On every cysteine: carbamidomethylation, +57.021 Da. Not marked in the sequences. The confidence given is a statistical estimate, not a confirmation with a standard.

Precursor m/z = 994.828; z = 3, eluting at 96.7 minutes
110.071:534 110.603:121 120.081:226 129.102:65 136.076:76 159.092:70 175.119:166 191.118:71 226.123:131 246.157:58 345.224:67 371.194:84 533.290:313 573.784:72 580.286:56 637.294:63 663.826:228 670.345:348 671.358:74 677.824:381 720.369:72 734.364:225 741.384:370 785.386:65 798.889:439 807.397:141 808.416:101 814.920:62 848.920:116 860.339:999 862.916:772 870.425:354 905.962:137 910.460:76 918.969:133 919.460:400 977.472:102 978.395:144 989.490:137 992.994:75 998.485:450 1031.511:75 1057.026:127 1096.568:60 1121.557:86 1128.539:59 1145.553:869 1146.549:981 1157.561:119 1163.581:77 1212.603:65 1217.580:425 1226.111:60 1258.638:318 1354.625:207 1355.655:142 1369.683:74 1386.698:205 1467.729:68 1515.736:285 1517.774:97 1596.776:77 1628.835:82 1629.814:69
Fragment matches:
y(1)+: 175.119
y(2)+: 246.157
y(3)+: 345.224
y(5)+: 533.290
y(6)+: 670.345
y(7)+: 741.384
y(7)++: 371.194
y(8)+: 870.425
y(9)+: 998.485
y(10)+: 1145.553
y(11)+: 1258.638
y(12)+: 1386.698
y(13)+: 1515.736
y(14)+: 1628.835
y(14)++: 814.920
y(16)++: 918.969
b(9)+: 1031.511
b(10)+: 1146.549
b(10)++: 573.784
b(11)+: 1217.580
b(12)+: 1354.625
b(12)++: 677.824
b(13)+: 1467.729
b(13)++: 734.364
b(14)+: 1596.776
b(14)++: 798.889
b(15)++: 862.916
b(16)++: 919.460
b(17)++: 992.994
b(18)++: 1057.026
b(19)++: 1121.557
y(12)-NH3+: 1369.683
b(10)-H2O+: 1128.539
b(16)-H2O++: 910.460
a(2)+: 191.118
immonium H: 110.071
immonium F: 120.081
Putative IDs:
1) AFEDELRGLDAHLEQIFQEAHGMVAR (almost certain, 99%)
PTMs: none; Formula: C130H200N38O41S; Theoretical neutral mass: 2981.4454 Da; Share of listed intensity explained: 73%; Bonds covered: 16 of 25; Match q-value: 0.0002; Source protein: Spectrin beta chain, erythrocytic (SPTB, P11277); Organism: Homo sapiens; Observed mass: 2981.462 Da; Residues whose order the peaks leave open: A1-L9, G22-M23

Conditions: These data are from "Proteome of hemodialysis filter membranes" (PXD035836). Sample from Homo sapiens. The sample: material: hemodialysis membrane eluate; clinical group: end stage renal disease; treatment: hemodialysis; extract: chaotropic buffer elution; time: day 5; method: Orbitrap Exploris 480 with FAIMS. Peptides were produced with trypsin as the protease. MS/MS fragmentation: HCD.